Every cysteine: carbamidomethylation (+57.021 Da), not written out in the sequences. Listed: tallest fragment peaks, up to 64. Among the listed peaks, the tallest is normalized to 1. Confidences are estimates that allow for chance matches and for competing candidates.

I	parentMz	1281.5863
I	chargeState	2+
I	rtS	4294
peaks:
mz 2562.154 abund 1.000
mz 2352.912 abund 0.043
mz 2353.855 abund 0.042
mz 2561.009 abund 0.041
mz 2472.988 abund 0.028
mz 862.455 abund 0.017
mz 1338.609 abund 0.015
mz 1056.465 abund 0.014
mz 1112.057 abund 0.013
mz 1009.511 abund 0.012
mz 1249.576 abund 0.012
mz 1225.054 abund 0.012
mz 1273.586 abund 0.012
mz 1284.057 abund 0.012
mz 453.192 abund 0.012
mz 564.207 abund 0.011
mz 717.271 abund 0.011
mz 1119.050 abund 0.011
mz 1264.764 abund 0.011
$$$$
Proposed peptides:
1. GTM[Oxidation]QEAM[Oxidation]TQEVSDIFSDTTTPIK, 0.60
Precursor neutral mass: 2561.158 Da
Assigned peaks: 862.46 is y8, 1009.51 is y9, 1249.58 is precursor-CH4SO++, 2562.15 is precursor

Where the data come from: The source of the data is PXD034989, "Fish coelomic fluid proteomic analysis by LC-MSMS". Digestion enzyme: trypsin. Analysis was carried out on timsTOF Pro.